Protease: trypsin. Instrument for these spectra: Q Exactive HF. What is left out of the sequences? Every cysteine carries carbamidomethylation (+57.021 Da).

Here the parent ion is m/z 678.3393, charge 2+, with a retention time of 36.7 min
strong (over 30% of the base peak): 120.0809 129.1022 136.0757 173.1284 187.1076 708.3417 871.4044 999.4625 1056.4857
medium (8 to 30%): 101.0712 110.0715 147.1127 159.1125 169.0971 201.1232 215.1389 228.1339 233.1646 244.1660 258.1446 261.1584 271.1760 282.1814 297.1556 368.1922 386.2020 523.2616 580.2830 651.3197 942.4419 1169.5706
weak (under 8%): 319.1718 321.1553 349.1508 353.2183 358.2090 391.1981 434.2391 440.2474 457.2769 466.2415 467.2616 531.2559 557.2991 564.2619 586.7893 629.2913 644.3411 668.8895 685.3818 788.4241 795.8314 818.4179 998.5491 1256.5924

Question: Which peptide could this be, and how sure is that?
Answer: VSLGGAYGAGGFGSR (confident, 99%)

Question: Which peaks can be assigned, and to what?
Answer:
319.1718: y3+
466.2415: y4+
523.2616: y5+
580.2830: y6+
651.3197: y7+
708.3417: y8+
871.4044: y9+
942.4419: y10+
999.4625: y11+
1056.4857: y12+
1169.5706: y13+
1256.5924: y14+
187.1076: b2+
169.0971: b2-H2O+
282.1814: b3-H2O+
467.2616: b6-H2O+
159.1125: a2+
173.1284: SL-CO internal
201.1232: SL internal
228.1339: LGG internal
258.1446: SLG internal
349.1508: GGAY internal
120.0809: imm. F
136.0757: imm. Y